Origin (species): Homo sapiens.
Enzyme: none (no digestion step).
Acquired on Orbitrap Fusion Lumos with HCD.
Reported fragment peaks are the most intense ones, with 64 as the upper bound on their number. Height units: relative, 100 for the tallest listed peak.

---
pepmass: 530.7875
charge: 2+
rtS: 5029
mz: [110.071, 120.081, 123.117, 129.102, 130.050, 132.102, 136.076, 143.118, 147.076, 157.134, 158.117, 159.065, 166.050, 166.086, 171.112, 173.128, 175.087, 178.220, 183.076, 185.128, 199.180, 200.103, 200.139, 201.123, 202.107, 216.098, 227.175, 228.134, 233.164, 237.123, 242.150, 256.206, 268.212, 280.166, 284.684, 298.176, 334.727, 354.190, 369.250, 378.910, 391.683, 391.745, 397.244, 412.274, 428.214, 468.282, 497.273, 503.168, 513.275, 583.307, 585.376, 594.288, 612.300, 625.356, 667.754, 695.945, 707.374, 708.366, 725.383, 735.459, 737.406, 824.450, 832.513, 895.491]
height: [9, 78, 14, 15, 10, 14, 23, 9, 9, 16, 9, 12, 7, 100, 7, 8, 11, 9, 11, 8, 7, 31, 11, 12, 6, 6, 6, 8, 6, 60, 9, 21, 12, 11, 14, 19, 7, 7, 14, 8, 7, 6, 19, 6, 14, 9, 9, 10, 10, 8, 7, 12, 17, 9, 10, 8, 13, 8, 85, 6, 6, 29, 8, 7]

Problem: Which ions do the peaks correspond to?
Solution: 120.081: F immonium, 143.118: int VA-CO, 166.086: y1, 171.112: int VA, 173.128: int SL-CO, 183.076: b2-NH3, 200.103: b2, 201.123: int SL, 237.123: y2, 242.150: int QL, 280.166: int PSL-H2O, 298.176: int PSL, 397.244: int PSLV, 428.214: b4, 468.282: int PSLVA, 594.288: b6-H2O, 612.300: b6, 707.374: b7-H2O, 725.383: b7, 824.450: b8, 895.491: b9

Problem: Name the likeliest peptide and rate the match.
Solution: AQLDPSLVAF - very high

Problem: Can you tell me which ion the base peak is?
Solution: The peak at m/z 166.086 is assigned to y1, which represents the last residue (F), charge 1+.